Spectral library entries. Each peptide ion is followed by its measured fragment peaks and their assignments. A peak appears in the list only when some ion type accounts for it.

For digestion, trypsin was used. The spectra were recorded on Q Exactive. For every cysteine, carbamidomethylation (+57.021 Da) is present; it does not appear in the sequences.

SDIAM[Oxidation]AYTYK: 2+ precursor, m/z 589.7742
104.053 26 imm(M)
129.102 92 y1-H2O+
136.076 100 imm(Y)
147.113 70 y1+
175.071 17 a2+
203.066 32 b2+
288.152 9 a3+
310.177 31 y2+
316.151 15 b3+
411.222 19 y3+
574.288 17 y4+
580.764 20 prec-H2O++
645.332 11 y5+
792.356 14 y6+
863.395 9 y7+
Conf.: 99%

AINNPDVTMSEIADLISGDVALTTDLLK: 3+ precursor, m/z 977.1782
102.055 12 imm(E)
129.103 10 y1-H2O+
130.087 10 y1-NH3+
147.113 22 y1+
157.134 35 a2+
185.129 27 b2+
199.071 10 int SE-H2O
201.099 8 int NN-CO
201.124 21 int VT
213.087 11 int PD
215.140 7 int LT
217.082 14 int SE
229.093 15 int NN
229.119 12 int DL
260.088 16 int SGD
260.198 14 y2+
299.172 14 b3+
300.156 29 int IAD
312.155 12 int PDV
318.131 17 int TTD
330.166 18 int SEI
359.155 7 int SGDV
373.281 15 y3+
413.209 32 b4+
431.212 20 int LTTD
488.309 17 y4+
589.358 26 y5+
608.271 15 b6-NH3+
690.405 39 y6+
707.338 27 b7-NH3+
724.367 35 b7+
803.488 34 y7+
808.391 13 b8-NH3+
825.416 13 b8+
874.529 48 y8+
939.430 7 b9-NH3+
956.458 10 b9+
973.591 13 y9+
1025.471 10 b10-H2O+
1043.480 8 b10+
1088.624 10 y10+
1145.648 49 y11+
1154.514 29 b11-H2O+
1172.530 44 b11+
1232.674 100 y12+
1285.608 16 b12+
1345.767 30 y13+
1471.691 10 b14+
Conf.: 99%